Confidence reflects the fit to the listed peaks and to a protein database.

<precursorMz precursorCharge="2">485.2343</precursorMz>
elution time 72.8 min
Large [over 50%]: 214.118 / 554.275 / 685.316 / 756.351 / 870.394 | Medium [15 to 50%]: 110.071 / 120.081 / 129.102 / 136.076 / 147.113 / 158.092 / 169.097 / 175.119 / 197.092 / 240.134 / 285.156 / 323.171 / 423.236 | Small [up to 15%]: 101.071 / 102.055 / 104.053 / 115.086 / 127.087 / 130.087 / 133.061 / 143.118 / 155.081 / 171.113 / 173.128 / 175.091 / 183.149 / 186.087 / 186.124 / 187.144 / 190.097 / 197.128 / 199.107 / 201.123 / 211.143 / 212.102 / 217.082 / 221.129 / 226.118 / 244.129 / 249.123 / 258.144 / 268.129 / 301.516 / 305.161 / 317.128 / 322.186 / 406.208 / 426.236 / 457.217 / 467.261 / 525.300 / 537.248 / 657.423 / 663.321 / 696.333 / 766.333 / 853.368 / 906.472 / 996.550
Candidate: VNAMMTFR
Assignment confidence: 99%
Next best: nothing close
Molecular formula: C41H68N12O11S2
Theoretical neutral mass: 968.4572 Da
Precursor mass error: -3.2 ppm
Share of listed intensity explained: 59%
Cleavages seen: 7 of 7
Residues the ladder does not order: none
Labelled peaks: 175.119: y1 +R, 322.186: y2 +F, 423.236: y3 +T, 554.275: y4 +M, 685.316: y5 +M, 756.351: y6 +A, 870.394: y7 +N, 214.118: b2 +VN, 285.156: b3 +A, 158.092: y1-NH3, 305.161: y2-NH3, 406.208: y3-NH3, 537.248: y4-NH3, 853.368: y7-NH3, 197.092: b2-NH3, 268.129: b3-NH3, 186.124: a2, 186.087: internal NA, 221.129: internal TF-CO, 249.123: internal TF, 317.128: internal NAM, 104.053: immonium M, 120.081: immonium F

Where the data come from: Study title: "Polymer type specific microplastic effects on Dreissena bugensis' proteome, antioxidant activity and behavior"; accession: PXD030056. The biological source of the sample is Dreissena rostriformis bugensis. Sample conditions: material: digestive gland. Proteolysis: trypsin. Acquisition was done on Q Exactive HF-X.